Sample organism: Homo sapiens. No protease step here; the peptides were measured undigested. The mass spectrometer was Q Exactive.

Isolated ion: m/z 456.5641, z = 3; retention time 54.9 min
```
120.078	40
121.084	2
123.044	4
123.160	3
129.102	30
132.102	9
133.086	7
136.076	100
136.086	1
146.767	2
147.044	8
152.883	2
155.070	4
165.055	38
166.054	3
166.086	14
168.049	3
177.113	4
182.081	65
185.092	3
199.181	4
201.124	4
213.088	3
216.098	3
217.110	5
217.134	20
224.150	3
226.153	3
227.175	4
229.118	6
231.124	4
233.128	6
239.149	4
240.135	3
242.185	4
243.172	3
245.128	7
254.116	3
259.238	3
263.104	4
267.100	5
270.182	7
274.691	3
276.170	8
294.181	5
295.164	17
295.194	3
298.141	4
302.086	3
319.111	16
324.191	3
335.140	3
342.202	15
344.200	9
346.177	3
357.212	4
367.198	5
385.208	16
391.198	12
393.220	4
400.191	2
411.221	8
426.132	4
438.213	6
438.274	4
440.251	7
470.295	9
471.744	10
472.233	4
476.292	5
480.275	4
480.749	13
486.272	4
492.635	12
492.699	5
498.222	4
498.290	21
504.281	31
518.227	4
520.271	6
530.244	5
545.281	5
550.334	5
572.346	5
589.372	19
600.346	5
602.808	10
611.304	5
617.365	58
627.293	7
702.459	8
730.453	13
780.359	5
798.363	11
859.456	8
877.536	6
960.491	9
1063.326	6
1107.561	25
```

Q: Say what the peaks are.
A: 166.09 y1 +F | 294.18 y2 +K | 550.33 y4 +KQ | 344.20 y5++ +H | 960.49 y8 +TGD | 480.75 y8++ | 1107.56 y9 +F | 602.81 y10++ +P | 276.17 y2-H2O | 471.74 y8-H2O++ | 472.23 y8-NH3++ | 545.28 y9-H2O++ | 233.13 a2 | 346.18 PFT internal | 438.21 GDHK internal | 518.23 PFTGD internal | 136.08 immonium Y

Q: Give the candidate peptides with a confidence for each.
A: YPFTGDHKQKF (99%)

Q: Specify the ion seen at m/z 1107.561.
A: The m/z 1107.561 peak is y9, meaning the last 9 residues (FTGDHKQKF), charge 1+.

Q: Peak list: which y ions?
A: y1, y2, y4, y5, y8, y9 and y10.

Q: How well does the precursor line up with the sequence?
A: Calculation gives m/z 456.5629, hence an error of +2.5 ppm.